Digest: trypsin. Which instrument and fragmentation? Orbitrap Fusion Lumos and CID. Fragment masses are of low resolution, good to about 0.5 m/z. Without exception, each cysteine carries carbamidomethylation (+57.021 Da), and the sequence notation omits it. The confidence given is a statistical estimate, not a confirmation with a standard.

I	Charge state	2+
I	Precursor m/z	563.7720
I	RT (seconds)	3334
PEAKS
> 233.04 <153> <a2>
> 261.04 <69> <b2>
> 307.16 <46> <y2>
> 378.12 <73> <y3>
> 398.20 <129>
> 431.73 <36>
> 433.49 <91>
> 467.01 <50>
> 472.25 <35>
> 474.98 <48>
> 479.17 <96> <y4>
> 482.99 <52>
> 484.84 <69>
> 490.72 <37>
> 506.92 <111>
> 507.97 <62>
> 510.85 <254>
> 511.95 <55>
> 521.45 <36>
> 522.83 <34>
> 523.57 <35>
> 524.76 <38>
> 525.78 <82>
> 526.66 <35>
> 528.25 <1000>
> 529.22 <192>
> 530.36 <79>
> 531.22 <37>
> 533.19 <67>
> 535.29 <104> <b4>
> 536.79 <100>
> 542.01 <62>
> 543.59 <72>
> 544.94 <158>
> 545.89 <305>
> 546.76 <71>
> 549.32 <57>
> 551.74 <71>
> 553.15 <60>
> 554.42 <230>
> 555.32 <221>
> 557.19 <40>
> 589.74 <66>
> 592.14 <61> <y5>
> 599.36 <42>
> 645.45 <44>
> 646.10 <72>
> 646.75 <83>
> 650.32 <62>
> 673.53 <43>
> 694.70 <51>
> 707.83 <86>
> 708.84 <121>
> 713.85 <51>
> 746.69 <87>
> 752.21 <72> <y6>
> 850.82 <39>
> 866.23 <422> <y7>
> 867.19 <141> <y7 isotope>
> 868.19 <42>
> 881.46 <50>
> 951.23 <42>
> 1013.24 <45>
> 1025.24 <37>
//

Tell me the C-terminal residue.
K, that is, lysine.

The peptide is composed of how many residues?
9 residues long.

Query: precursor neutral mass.
1125.529 Da; that is (m/z − 1.00728) times 2.

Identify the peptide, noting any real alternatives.
IFNCLTACK
Conf.: 99%
Alternative assignments: none close

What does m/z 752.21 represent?
m/z 752.21 corresponds to y6, i.e. the last 6 residues (CLTACK), charge 1+.